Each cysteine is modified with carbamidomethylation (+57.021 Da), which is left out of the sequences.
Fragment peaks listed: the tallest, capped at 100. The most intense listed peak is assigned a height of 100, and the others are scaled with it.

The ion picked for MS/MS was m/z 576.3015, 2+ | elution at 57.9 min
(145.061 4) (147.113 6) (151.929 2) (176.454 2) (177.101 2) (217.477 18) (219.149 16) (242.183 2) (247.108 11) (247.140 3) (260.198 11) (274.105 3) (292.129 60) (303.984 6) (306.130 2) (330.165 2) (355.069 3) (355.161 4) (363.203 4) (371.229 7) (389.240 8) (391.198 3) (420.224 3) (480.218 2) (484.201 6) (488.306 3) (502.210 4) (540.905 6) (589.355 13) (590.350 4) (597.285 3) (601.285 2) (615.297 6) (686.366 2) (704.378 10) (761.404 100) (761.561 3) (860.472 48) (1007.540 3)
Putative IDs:
1. SGFVGDTVELK: secure, 99%
Modifications: none
Formula: C51H82N12O18
Error: +1.3 ppm
Backbone bonds with an ion: 9 of 10
Source protein: Nectin 1b (nectin1b, B0JYH6)
Residues the ladder does not order: S1-G2
Labelled peaks:
  145.061 b2
  147.113 y1
  260.198 y2
  274.105 internal-GDT
  292.129 b3
  330.165 internal-TVE
  363.203 a4
  371.229 y3-H2O
  389.240 y3
  391.198 b4
  488.306 y4
  589.355 y5
  686.366 y6-H2O
  704.378 y6
  761.404 y7
  860.472 y8
  1007.540 y9

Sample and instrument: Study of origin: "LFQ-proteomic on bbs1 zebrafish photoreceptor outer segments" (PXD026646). The sample was obtained from Danio rerio. Sample details: material: photoreceptor outer segments (retina); genotype: wild type sibling; time: adult, 5 months; extract: sucrose gradient enriched outer segments. For digestion, trypsin was used. MS2 spectra: HCD, acquired on Q Exactive HF.